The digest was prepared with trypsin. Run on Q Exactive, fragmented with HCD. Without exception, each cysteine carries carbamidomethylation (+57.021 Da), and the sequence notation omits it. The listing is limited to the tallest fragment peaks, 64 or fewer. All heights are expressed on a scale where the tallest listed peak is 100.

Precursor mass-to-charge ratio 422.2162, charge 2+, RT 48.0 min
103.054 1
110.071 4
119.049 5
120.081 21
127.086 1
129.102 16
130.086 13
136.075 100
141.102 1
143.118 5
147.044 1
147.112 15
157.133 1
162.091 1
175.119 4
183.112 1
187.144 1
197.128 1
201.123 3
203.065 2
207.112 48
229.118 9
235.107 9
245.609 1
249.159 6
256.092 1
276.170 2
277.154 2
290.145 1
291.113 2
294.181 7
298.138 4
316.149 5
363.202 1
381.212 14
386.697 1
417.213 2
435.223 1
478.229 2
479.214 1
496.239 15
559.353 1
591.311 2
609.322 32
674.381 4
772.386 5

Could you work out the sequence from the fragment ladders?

The precursor's neutral mass is 842.418 Da, given m/z 422.2162 and charge 2+.

y ladder, starting at 19.018 for water plus a proton, read from the C-terminus:
y1 147.112: +128.094 = K
y2 294.181: +147.069 = F
y3 381.212: +87.031 = S
y4 496.239: +115.027 = D
y5 609.322: +113.083 = L/I
y6 772.386: +163.064 = Y
From the last y ion to the whole peptide (MH+): 71.04 = A

Match: AYIDSFK, calculated mass 842.417 Da. The steps do not tell L from I, so the letters chosen there are not shown by the ladders.

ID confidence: secure
What each peak is: 120.081 -> F immonium, 129.102 -> y1-H2O, 130.086 -> y1-NH3, 136.075 -> Y immonium, 147.112 -> y1, 201.123 -> internal ID-CO, 203.065 -> internal DS, 207.112 -> a2, 229.118 -> internal ID, 235.107 -> b2, 276.170 -> y2-H2O, 277.154 -> y2-NH3, 294.181 -> y2, 298.138 -> internal IDS-H2O, 316.149 -> internal IDS, 363.202 -> y3-H2O, 381.212 -> y3, 386.697 -> y6++, 478.229 -> y4-H2O, 479.214 -> y4-NH3, 496.239 -> y4, 591.311 -> y5-H2O, 609.322 -> y5, 772.386 -> y6